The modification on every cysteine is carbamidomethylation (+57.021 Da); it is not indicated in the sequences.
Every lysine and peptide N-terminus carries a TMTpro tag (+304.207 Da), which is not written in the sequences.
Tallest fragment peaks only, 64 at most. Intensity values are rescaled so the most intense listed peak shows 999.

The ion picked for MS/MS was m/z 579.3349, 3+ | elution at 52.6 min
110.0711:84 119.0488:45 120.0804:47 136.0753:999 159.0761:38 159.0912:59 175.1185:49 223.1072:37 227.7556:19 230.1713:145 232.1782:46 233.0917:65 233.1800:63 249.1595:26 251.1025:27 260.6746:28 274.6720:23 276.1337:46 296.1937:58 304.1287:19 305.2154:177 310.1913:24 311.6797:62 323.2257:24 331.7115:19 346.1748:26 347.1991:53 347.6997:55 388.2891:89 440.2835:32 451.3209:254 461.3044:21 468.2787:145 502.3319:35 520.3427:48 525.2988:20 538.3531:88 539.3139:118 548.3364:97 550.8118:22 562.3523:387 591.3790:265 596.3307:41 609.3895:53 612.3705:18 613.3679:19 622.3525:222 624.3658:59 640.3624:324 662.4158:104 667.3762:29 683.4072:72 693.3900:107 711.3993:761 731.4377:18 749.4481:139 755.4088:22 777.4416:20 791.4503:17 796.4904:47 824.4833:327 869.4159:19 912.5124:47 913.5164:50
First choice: unassigned
Observed mass: 1734.983 Da

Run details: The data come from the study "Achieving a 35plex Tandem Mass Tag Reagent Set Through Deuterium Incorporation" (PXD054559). The sample under study is from Homo sapiens. Conditions of this sample: material: cells. Proteins were cut into peptides with trypsin. How were the ions fragmented? By HCD.